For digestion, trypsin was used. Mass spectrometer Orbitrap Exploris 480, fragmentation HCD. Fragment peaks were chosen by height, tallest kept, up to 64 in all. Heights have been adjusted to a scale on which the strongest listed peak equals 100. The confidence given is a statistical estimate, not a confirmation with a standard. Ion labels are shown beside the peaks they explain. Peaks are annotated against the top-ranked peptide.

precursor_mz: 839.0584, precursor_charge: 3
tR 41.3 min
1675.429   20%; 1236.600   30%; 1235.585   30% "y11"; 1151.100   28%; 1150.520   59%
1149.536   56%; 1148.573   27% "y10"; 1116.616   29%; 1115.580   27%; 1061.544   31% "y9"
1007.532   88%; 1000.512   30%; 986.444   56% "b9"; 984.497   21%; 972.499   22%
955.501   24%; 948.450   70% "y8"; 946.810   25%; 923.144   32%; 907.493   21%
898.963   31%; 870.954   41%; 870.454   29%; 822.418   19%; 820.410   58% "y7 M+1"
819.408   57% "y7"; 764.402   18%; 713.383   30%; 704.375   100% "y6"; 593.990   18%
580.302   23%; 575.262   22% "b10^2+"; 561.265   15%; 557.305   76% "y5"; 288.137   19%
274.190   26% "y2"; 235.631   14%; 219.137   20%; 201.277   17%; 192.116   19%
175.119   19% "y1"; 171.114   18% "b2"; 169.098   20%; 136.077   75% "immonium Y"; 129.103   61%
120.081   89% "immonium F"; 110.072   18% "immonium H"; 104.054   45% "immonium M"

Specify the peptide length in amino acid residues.
22 residues in total.

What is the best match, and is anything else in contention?
LGHGPDFDFYMSSLEDFPGEVR
How sure: high

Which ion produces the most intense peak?
Identity of m/z 704.375: y6 - the last 6 residues (FPGEVR), charge 1+.

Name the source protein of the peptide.
Glycosyl transferase family 1 domain-containing protein (C3Y92_19975, A0A4V0YRF0, Solidesulfovibrio carbinolicus), residues 128 to 149.

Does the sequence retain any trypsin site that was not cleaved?
No, none.